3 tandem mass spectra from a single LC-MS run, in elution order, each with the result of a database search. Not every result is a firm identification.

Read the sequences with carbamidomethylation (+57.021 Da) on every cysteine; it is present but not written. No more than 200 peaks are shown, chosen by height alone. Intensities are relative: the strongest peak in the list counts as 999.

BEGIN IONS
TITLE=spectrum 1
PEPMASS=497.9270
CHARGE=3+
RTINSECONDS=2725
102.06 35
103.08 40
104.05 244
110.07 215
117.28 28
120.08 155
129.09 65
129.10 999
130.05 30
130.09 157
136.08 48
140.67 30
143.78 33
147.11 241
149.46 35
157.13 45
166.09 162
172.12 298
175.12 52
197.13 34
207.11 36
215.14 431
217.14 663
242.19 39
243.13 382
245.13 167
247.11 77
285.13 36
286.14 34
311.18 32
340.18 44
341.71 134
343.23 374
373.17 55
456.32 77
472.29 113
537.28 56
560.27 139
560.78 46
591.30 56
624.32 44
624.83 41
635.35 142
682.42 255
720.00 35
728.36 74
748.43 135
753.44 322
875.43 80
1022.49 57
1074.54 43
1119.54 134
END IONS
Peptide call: MIKPFFHSLS[Formyl]EK [70%]; MIKPFFHS[Formyl]LSEK [15%]
These differ only in where the modification sits.
Protein's organism: Homo sapiens
Matched peaks, taking the likeliest candidate:
m/z 102.06: immonium E
m/z 104.05: immonium M
m/z 110.07: immonium H
m/z 120.08: immonium F
m/z 129.10: y1-H2O
m/z 130.09: y1-NH3
m/z 147.11: y1
m/z 217.14: a2
m/z 245.13: b2
m/z 373.17: y3-H2O
m/z 560.27: y9^2
m/z 560.78: y9^2+i
m/z 591.30: y5
m/z 624.32: y10^2
m/z 624.83: y10^2+i
m/z 728.36: y6
m/z 875.43: y7
m/z 1022.49: y8
m/z 1119.54: y9

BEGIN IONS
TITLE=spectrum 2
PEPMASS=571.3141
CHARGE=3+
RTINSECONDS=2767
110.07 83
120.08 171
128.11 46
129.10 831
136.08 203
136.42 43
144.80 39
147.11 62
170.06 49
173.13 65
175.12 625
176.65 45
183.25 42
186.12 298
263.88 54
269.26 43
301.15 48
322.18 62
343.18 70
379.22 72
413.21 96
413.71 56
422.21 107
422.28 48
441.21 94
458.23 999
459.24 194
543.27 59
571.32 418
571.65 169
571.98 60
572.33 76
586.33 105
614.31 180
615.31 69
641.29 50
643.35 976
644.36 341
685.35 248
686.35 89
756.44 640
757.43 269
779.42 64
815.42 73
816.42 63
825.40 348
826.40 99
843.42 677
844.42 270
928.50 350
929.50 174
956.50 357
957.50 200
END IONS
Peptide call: [Acetyl]-RLCAAAASILGKPADR [70%]; other [30%]
Matched peaks:
m/z 175.12: y1
m/z 186.12: int(GK)
m/z 322.18: y6^2
m/z 343.18: b6^2
m/z 413.21: b8-H2O^2
m/z 413.71: b8-H2O^2+i
m/z 422.21: b8^2
m/z 441.21: y4-NH3
m/z 458.23: y4
m/z 459.24: y4+i
m/z 543.27: b4
m/z 586.33: y5
m/z 614.31: b5
m/z 615.31: b5+i
m/z 643.35: y6
m/z 644.36: y6+i
m/z 685.35: b6
m/z 686.35: b6+i
m/z 756.44: y7
m/z 815.42: a8
m/z 816.42: a8+i
m/z 825.40: b8-H2O
m/z 826.40: b8-H2O+i
m/z 843.42: b8
m/z 844.42: b8+i
m/z 928.50: a9
m/z 929.50: a9+i
m/z 956.50: b9
m/z 957.50: b9+i

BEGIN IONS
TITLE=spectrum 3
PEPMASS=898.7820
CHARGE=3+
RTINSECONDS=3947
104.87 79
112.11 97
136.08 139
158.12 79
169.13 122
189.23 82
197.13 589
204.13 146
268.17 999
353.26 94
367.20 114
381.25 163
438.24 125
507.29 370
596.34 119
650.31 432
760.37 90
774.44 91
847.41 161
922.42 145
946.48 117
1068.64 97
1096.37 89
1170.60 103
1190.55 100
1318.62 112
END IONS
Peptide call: [Delta:H(2)C(2)]-LGALSGAAALGFASYGAHGAQFPDAYGK [40%]; other [60%]
Matched peaks:
m/z 112.11: a1
m/z 136.08: immonium Y
m/z 169.13: a2
m/z 197.13: b2
m/z 204.13: y2
m/z 268.17: b3
m/z 353.26: a4
m/z 367.20: y3
m/z 381.25: b4
m/z 438.24: y4
m/z 507.29: b6-H2O
m/z 596.34: b7
m/z 650.31: y6
m/z 922.42: y18^2
m/z 1190.55: y11
m/z 1318.62: y13

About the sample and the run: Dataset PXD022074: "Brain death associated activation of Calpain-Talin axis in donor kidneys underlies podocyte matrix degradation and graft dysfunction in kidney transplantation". This one is from Homo sapiens. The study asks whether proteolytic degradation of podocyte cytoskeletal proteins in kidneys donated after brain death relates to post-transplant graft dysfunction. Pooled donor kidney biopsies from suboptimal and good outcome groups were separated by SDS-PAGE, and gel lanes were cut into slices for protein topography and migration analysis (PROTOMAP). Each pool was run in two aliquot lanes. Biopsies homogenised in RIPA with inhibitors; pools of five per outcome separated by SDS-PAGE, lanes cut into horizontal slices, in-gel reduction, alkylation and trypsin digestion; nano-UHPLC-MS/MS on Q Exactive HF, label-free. Experimental condition: run type: fraction series; material: kidney cortex biopsy, pooled; fraction: gel slice 23. Proteolysis was carried out with trypsin. Mass spectrometer used: Q Exactive HF.